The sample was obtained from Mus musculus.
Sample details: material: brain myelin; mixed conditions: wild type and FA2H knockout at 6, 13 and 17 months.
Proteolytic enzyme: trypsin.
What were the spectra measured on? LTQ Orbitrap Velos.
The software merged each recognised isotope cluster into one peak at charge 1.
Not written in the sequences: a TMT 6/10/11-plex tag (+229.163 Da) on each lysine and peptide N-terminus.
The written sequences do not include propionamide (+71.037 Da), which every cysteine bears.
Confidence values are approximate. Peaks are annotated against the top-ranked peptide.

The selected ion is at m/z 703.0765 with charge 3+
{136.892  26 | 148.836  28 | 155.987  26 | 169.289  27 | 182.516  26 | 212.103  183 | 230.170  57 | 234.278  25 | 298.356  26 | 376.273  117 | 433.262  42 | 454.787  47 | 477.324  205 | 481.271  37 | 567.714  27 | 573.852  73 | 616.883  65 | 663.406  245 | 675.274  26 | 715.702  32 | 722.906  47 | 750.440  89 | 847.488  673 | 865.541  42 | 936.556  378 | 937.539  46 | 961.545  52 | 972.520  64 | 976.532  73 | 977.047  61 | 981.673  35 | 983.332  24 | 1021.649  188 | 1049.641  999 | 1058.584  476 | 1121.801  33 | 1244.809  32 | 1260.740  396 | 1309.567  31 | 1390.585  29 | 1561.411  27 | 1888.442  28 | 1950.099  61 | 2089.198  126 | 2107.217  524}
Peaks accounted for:
376.273: y1
477.324: y2
663.406: y3
750.440: y4
847.488: y5
961.545: y6
481.271: y6 2+
1058.584: y7
433.262: b3 2+
936.556: b4
1049.641: b5
573.852: b6 2+
1260.740: b7
722.906: b9 2+
1021.649: a5
2107.217: prec
212.103: internal PN
230.170: cleaved tag
Top hit: KDYALPNPSWTK
ID confidence: almost certain
Mods: only the fixed ones
Error: -0.3 ppm
Explained intensity: 81%
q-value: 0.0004
Taxon: Mus musculus